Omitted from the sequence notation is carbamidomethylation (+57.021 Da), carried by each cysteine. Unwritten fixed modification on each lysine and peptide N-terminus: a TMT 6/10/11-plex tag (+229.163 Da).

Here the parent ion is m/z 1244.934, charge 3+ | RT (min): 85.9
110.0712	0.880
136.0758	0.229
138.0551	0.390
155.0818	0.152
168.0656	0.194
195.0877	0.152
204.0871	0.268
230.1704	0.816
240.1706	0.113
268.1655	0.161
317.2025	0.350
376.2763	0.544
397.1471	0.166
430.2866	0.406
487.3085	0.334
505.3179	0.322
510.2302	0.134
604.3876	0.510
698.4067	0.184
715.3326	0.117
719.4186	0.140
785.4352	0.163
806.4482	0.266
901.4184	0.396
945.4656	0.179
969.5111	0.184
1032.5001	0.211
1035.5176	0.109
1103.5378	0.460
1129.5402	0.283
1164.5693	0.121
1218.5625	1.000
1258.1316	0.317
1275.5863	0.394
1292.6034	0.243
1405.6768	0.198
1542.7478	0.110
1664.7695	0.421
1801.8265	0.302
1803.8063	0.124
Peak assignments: y1 +K (376.28); y2 +E (505.32); y3 +V (604.39); y4 +D (719.42); y5 +S (806.45); y6 +Y (969.51); y7 +C (1129.54); y8 +Y (1292.60); y9 +L (1405.68); y12 +GSD (1664.77); y13 +H (1801.83); y13^2 (901.42); y20^2 (1258.13); b1 +S (317.20); b2 +L (430.29); b3 +G (487.31); b5 +PN (698.41); b6 +S (785.44); b7 +C (945.47); b8 +S (1032.50); b9 +A (1103.54); b10 +N[Deamidated] (1218.56); b11 +G (1275.59); b14 +PGL (1542.75); b21^2 (1164.57); internal-GP (155.08); internal-HG (195.09); internal-LGP (268.17); internal-HGSD (397.15); Imm-H (110.07); Imm-Y (136.08); whole tag (230.17)
Candidate: SLGPNSCSAN[Deamidated]GPGLYLIHGSDLYCYSDVEK, probability 0.99
Calculated monoisotopic mass: 3731.7853 Da | Bonds covered: 22 of 29 | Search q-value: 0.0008 | Source protein: Hemopexin (HPX, A0A8C0T7L3) | Measured neutral mass: 3731.780 Da

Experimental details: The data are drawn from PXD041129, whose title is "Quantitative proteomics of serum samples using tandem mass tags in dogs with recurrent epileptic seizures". Source organism: Canis lupus. Experimental condition: material: serum. Digestion enzyme: trypsin. MS instrument: Q Exactive.